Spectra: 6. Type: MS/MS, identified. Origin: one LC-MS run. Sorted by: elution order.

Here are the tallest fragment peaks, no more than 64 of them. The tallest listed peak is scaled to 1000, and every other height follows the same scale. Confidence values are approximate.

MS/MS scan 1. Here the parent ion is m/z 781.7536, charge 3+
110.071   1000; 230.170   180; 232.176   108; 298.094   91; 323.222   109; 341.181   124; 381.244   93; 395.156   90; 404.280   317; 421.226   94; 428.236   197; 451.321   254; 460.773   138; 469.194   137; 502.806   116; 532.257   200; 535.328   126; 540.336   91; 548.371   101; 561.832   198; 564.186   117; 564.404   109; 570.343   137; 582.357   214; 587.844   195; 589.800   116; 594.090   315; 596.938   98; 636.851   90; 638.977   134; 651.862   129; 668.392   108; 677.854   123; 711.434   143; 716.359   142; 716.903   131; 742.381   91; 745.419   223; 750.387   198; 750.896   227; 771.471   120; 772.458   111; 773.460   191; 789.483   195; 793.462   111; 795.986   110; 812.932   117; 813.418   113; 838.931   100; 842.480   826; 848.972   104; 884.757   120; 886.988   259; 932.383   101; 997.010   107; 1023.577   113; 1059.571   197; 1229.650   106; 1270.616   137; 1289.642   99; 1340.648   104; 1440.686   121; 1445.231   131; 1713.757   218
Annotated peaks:
imm(H) 110.07
b1 404.28
y1 451.32
b8-H2O²⁺ 561.83
y2 582.36
b10-NH3²⁺ 677.85
b11-NH3²⁺ 742.38
y3 745.42
b11²⁺ 750.90
b5-H2O 771.47
b5-NH3 772.46
b5-NH3 13C 773.46
b5 789.48
y4 842.48
y9 1440.69
Possible sequences:
1. [+304.2071]-VLQGSITHC[+57.0215]AEPYMK[+304.2071] via the M+1 peak | 0.99

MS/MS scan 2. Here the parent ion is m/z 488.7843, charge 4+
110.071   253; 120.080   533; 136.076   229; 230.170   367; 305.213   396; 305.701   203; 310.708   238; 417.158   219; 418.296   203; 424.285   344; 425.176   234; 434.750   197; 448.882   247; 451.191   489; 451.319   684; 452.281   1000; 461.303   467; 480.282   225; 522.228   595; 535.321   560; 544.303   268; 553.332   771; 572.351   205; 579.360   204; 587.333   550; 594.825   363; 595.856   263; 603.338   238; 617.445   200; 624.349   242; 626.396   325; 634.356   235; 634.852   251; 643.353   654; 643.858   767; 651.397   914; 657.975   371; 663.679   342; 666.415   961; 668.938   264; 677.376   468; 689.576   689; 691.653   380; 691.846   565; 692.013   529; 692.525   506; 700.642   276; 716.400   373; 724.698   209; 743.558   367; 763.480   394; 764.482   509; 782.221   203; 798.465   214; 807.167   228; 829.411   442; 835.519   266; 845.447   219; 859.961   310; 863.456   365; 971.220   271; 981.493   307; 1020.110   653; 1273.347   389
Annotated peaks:
imm(H) 110.07
imm(F) 120.08
cleaved tag 305.21
a1 424.29
internal TDHA 425.18
internal PTDH 451.19
y1 451.32
b1 452.28
internal PTDHA 522.23
b2-H2O 535.32
y7²⁺ 544.30
b2 553.33
y8²⁺ 594.83
y9-H2O²⁺ 634.36
y9-NH3²⁺ 634.85
y9²⁺ 643.35
y9²⁺ 13C 643.86
y3 651.40
b3 666.42
b10-H2O²⁺ 677.38
b4 763.48
y4 764.48
y5 835.52
Possible sequences:
1. [+304.2071]-FTLPTDHALAEK[+304.2071] via the M+1 peak | 0.99

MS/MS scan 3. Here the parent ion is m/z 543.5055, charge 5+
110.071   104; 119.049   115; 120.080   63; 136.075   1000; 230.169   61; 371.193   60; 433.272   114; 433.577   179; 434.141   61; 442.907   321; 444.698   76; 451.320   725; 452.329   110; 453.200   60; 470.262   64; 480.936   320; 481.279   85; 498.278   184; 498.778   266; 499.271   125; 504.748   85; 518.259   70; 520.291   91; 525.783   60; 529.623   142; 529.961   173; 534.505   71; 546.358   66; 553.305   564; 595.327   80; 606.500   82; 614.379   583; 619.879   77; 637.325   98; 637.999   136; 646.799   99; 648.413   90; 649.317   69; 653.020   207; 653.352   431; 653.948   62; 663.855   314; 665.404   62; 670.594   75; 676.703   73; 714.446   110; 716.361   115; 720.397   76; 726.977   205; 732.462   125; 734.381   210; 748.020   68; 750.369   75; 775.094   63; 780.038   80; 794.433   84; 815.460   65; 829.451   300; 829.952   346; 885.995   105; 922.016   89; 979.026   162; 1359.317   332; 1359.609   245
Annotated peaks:
imm(H) 110.07
imm(F) 120.08
imm(Y) 136.08
internal AIAD 371.19
b8³⁺ 442.91
y1 451.32
b5²⁺ 498.28
b5²⁺ 13C 498.78
b10³⁺ 529.62
b10³⁺ 13C 529.96
b11³⁺ 553.31
b7²⁺ 595.33
y2 614.38
b14³⁺ 653.02
b14³⁺ 13C 653.35
b8²⁺ 663.86
b15³⁺ 676.70
b9²⁺ 720.40
b11²⁺ 829.45
b11²⁺ 13C 829.95
b12²⁺ 886.00
b14²⁺ 979.03
Possible sequences:
1. [+304.2071]-ELYERPPHLFAIADAAYK[+304.2071] via the M+1 peak | 0.99

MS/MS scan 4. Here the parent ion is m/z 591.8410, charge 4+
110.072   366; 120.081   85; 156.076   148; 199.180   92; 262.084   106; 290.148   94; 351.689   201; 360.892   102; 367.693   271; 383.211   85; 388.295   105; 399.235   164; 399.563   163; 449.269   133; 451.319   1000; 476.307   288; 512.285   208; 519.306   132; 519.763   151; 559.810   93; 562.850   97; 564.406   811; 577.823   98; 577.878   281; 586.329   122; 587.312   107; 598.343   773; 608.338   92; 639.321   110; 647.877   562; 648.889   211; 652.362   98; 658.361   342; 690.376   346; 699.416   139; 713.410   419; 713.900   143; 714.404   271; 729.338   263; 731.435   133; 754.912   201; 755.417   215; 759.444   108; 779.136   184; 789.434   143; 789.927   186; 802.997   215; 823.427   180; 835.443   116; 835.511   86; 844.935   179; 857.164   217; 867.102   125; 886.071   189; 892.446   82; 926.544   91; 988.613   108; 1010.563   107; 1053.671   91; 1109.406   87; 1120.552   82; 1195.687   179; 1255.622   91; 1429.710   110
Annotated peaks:
y1 451.32
b3²⁺ 476.31
b2 519.31
y2 564.41
b5²⁺ 598.34
b6²⁺ 647.88
b7²⁺ 713.41
b8-H2O²⁺ 754.91
b8-NH3²⁺ 755.42
b5 1195.69
Possible sequences:
1. [+304.2071]-VDK[+304.2071]EDVMTC[+57.0215]LIK[+304.2071] via the M+1 peak | 0.99

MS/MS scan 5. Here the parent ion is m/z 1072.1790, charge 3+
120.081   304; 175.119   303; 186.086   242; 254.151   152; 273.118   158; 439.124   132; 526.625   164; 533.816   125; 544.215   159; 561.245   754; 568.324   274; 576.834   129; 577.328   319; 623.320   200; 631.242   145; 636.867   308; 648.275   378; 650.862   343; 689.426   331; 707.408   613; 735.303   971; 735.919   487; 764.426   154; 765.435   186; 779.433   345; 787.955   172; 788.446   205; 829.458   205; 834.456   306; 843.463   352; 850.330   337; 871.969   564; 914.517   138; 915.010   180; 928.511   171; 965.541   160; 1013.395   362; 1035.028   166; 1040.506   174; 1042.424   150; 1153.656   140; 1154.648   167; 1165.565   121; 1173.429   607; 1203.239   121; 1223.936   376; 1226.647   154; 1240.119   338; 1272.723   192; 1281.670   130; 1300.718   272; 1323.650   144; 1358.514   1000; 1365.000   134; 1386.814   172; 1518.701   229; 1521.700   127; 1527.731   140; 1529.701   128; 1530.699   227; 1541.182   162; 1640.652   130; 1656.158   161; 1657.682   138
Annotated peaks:
imm(F) 120.08
y1 175.12
internal QG 186.09
internal GSQ 273.12
internal C[+57.0215]YD 439.12
b6²⁺ 533.82
y4-NH3 544.22
y4 561.25
b7-H2O²⁺ 568.32
b7²⁺ 577.33
y5-NH3 631.24
y5 648.28
b8²⁺ 650.86
b3 689.43
b9²⁺ 707.41
y6 735.30
b10²⁺ 735.92
b11²⁺ 779.43
b12-H2O²⁺ 834.46
b12²⁺ 843.46
y7 850.33
b13²⁺ 871.97
b14²⁺ 928.51
y8 1013.40
b7 1153.66
y9 1173.43
b19²⁺ 1240.12
a8 1272.72
b8 1300.72
y11 1358.51
Possible sequences:
1. [+304.2071]-RLDLTYSFLGSQGIGQC[+57.0215]YDSSPC[+57.0215]ER via the M+1 peak | 0.99

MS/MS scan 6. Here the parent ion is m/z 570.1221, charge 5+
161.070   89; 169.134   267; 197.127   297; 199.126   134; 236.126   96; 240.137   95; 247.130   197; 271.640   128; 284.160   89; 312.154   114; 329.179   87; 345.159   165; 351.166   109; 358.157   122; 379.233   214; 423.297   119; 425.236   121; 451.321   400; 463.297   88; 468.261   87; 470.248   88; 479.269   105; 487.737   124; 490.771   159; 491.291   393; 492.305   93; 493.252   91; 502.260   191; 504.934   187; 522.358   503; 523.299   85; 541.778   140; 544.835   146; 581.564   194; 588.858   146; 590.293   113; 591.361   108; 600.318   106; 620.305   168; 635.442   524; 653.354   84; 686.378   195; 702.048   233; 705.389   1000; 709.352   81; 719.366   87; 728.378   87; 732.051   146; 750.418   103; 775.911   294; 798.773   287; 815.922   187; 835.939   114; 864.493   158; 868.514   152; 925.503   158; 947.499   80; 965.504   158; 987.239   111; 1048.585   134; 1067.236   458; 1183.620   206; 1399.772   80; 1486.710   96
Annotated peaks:
internal SPV 284.16
internal VDP 312.15
internal LC[+57.0215]A 345.16
internal PVLL 423.30
y1 451.32
a1 463.30
b1 491.29
y2 522.36
y3 635.44
b3 705.39
y13-NH3²⁺ 864.49
Possible sequences:
1. [+304.2071]-WVDPNSPVLLEDPVLC[+57.0215]ALAK[+304.2071] via the M+2 peak | 0.90

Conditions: The analysed material came from Homo sapiens. Recorded for this sample: run type: fraction series; material: spinal cord tissue; extract: high-pH reversed-phase peptide fraction; fraction: 05. Digestion enzyme: trypsin. Peptides were fragmented with HCD and the spectra were recorded on Orbitrap Astral.